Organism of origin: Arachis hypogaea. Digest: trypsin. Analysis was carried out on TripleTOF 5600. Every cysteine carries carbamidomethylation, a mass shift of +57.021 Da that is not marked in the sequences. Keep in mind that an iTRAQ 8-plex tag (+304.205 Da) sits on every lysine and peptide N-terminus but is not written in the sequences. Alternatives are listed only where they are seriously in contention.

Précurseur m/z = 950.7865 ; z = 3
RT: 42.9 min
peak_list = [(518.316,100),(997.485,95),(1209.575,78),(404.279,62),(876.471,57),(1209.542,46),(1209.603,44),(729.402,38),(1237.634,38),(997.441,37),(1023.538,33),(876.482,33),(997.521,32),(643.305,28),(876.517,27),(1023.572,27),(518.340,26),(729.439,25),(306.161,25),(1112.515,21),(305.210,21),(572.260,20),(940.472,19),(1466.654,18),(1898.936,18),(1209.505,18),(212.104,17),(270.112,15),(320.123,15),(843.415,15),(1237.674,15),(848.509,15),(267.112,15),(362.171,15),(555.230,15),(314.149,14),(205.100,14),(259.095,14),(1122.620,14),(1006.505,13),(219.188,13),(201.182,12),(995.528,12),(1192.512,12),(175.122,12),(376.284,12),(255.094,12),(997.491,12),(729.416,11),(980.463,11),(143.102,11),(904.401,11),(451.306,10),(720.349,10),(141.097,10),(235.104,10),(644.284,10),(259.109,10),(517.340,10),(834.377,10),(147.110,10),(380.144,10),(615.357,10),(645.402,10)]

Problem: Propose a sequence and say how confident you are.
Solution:
1) VNPNFFVDFGAEPDGPSLAHEMR [confident]

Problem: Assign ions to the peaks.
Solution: 518.316 b2, 1209.575 y11, 404.279 b1, 1237.634 b8, 876.482 b5, 643.305 y5, 1023.572 b6, 306.161 y2, 1112.515 y10, 305.210 whole tag, 572.260 y4, 940.472 y8, 1466.654 y14, 320.123 internal-DFG, 843.415 y7, 362.171 internal-FVD, 555.230 y4-NH3, 1122.620 b7, 175.122 y1, 376.284 a1, 997.491 y9, 729.416 b4, 980.463 y9-NH3